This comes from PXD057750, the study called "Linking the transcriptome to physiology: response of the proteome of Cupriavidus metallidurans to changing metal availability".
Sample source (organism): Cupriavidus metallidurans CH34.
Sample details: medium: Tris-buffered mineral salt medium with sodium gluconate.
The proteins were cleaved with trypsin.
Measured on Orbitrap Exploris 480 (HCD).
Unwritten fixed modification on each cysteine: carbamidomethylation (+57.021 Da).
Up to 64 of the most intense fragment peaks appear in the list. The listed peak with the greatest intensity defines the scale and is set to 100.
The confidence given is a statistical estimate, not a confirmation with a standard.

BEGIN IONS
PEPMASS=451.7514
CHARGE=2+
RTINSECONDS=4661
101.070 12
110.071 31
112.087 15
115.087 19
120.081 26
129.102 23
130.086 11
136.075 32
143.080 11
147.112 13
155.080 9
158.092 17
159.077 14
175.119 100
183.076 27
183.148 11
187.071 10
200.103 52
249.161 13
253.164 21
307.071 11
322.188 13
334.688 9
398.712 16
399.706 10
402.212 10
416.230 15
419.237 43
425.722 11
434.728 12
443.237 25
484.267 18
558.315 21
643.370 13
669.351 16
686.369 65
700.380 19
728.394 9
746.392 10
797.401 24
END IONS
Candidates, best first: {"AQQRPFR": "confident"}
PTMs: none
Elemental formula: C39H63N15O10
Explained intensity: 56%
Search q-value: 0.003
Protein: Prolyl 4-hydroxylase alpha subunit Fe(2+) 2OG dioxygenase domain-containing protein (Rmet_2547, Q1LKA2)
Taxon: Cupriavidus metallidurans
Measured neutral mass: 901.488 Da
Cleavage: one end was not made by the enzyme
Peaks accounted for: 101.070 imm(Q), 112.087 imm(R-NH3), 120.081 imm(F), 158.092 y1-NH3+, 175.119 y1+, 183.076 b2-NH3+, 200.103 b2+, 322.188 y2+, 402.212 y3-NH3+, 416.230 y6++, 419.237 y3+, 443.237 p-NH3++, 484.267 b4+, 558.315 y4-NH3+, 686.369 y5-NH3+, 728.394 b6+